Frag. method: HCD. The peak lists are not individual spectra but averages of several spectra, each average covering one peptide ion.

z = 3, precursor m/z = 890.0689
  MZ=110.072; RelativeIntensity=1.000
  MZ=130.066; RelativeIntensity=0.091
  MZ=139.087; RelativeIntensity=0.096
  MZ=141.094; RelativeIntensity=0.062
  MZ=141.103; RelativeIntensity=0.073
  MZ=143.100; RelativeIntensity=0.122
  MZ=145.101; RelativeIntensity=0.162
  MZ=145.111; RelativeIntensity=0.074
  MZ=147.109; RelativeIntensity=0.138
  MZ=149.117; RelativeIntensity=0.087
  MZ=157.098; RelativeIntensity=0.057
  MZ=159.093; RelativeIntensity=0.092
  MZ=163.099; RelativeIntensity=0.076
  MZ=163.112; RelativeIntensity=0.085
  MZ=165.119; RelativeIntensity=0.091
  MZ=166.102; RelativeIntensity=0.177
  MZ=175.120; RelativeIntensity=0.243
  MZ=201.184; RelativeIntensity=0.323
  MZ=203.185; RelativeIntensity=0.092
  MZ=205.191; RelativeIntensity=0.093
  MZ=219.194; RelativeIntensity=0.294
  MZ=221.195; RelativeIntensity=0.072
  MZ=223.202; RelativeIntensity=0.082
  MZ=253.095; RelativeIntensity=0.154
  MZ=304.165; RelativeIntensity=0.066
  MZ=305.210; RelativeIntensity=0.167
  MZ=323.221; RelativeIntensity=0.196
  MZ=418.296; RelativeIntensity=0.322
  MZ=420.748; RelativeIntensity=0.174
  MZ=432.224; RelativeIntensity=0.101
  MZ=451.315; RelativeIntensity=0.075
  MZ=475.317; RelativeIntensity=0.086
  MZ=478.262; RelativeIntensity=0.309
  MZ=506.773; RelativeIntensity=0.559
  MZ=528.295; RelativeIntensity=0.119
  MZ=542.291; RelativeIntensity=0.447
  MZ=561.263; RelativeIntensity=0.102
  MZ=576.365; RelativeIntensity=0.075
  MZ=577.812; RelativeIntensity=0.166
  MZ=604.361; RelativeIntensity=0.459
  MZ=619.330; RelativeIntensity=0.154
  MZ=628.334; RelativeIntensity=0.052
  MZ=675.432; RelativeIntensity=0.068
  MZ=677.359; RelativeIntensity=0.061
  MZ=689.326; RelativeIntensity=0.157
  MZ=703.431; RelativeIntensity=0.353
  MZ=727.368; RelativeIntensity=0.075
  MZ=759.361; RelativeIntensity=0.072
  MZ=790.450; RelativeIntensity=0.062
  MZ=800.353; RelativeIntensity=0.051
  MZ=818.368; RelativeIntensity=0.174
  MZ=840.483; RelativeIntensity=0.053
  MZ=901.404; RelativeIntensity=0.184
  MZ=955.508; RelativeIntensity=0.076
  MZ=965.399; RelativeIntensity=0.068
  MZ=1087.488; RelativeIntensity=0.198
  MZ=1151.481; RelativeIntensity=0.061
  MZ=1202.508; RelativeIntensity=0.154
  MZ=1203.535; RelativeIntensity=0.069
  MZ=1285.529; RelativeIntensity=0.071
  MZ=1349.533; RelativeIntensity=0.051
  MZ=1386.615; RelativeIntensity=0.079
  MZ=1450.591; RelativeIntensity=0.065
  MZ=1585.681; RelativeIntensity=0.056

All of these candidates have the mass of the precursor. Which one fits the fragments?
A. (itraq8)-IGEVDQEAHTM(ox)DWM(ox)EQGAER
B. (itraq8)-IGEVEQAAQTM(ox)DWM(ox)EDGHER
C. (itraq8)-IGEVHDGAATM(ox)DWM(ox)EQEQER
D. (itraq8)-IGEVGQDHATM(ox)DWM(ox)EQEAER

The answer is C. b and y ions matched: 8 for A, 6 for B, 21 for C and 6 for D.

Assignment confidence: high
Ion assignments: 175.120 y1+ | 304.165 y2+ | 432.224 y3+ | 561.263 y4+ | 689.326 y5+ | 818.368 y6+ | 965.399 y7+ | 1151.481 y8+ | 418.296 b1+ | 475.317 b2+ | 604.361 b3+ | 703.431 b4+ | 840.483 b5+ | 420.748 b5++ | 955.508 b6+ | 478.262 b6++ | 506.773 b7++ | 542.291 b8++ | 577.812 b9++ | 628.334 b10++ | 759.361 b12++ | 800.353 y6-H2O+ | 901.404 y7-CH4SO+ | 1087.488 y8-CH4SO+ | 1202.508 y9-CH4SO+ | 1349.533 y10-CH4SO+ | 1450.591 y11-CH4SO+ | 619.330 b10-H2O++ | 576.365 a3+ | 675.432 a4+ | 253.095 internal-HD | 110.072 immonium H | 159.093 immonium W | 305.210 whole tag